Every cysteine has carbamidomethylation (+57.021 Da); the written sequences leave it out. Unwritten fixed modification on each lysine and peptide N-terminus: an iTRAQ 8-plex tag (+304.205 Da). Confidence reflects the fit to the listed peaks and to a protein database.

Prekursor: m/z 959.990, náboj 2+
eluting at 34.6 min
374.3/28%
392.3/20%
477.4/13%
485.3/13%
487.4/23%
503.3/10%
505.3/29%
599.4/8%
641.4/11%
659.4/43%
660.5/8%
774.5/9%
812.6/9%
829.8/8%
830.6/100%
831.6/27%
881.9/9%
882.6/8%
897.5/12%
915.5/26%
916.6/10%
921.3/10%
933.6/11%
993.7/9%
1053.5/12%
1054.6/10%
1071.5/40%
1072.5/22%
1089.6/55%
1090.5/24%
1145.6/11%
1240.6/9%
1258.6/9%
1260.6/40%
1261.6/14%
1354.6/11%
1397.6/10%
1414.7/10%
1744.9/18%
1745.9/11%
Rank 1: SIPLDEGEDEAQRR (0.90)
Mods: only the fixed ones
Molecular formula: C72[13C]7H131N24[15N]O30
Explained intensity: 69%
Bonds covered: 6 of 13
Measured neutral mass: 1917.965 Da
Order not fixed by the main ion series: P3-D5, E6-E8, E10-R13
Ions assigned: y5 (659.4) | y6 (774.5) | y9 (1089.6) | y12 (1414.7) | b1 (392.3) | b2 (505.3) | b5 (830.6) | b8 (1145.6) | b9 (1260.6) | b13 (1744.9) | y5-H2O (641.4) | y9-H2O (1071.5) | y12-NH3 (1397.6) | b2-H2O (487.4) | b5-H2O (812.6) | a2 (477.4) | y5 isotope (660.5) | b5 isotope (831.6) | y9 isotope (1090.5) | b9 isotope (1261.6) | b13 isotope (1745.9)

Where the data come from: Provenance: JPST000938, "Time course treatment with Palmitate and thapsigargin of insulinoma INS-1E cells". Organism(s): Rattus rattus. Sample details: material: INS-1E insulinoma cells; strain: INS-1E. Digestion protease: trypsin. The instrument in this experiment was LTQ Orbitrap Velos; ions were fragmented by CID. Fragment m/z values are accurate only to about 0.5.